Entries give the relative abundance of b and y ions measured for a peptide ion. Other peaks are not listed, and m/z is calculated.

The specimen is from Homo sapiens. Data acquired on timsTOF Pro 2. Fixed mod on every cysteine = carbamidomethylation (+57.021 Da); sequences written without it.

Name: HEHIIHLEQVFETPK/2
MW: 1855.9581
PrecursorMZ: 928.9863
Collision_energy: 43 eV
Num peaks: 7
244.1656 100 y2
404.1677 77 b3
517.2518 18 b4
621.3243 72 y5
630.3358 43 b5
767.3947 16 b6
880.4788 39 b7

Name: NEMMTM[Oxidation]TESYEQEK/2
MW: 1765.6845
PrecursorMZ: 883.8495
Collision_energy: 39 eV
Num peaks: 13
375.1333 68 b3
404.2140 58 y3
506.1738 38 b4
533.2566 65 y4
607.2214 57 b5
696.3199 69 y5
783.3519 51 y6
855.3045 15 b7
912.3945 17 y7
1013.4422 100 y8
1160.4775 15 y9
1261.5253 34 y10
1392.5658 18 y11

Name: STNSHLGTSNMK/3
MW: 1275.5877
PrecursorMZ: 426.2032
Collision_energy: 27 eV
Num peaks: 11
303.1299 19 b3
444.2238 100 y8++
479.2282 82 y4
500.2281 44 b10++
544.7613 21 y10++
580.2759 46 y5
637.2974 82 y6
697.3264 18 b7
750.3815 77 y7
798.3741 18 b8
887.4404 47 y8

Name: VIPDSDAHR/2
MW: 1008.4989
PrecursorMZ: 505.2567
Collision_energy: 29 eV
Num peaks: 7
383.2150 87 y3
498.2419 38 y4
585.2739 74 y5
700.3009 100 y6
797.3536 88 y7
835.3945 9 b8
910.4377 23 y8

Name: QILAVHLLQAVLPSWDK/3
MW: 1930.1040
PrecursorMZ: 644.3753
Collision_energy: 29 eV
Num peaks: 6
355.2340 86 b3
426.2711 17 b4
632.3038 65 y5
745.3879 23 y6
845.4880 100 y15++
915.4935 15 y8

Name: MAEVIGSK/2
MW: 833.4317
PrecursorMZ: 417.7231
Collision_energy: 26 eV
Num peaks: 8
203.0849 32 b2
291.1663 100 y3
332.1275 27 b3
404.2504 95 y4
503.3188 46 y5
601.3014 23 b6
632.3614 99 y6
703.3985 86 y7

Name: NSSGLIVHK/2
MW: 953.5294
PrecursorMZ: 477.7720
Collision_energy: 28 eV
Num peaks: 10
284.1717 83 y2
289.1143 35 b3
383.2401 54 y3
459.2198 18 b5
496.3242 100 y4
572.3038 79 b6
609.4083 76 y5
666.4297 48 y6
753.4617 73 y7
840.4938 61 y8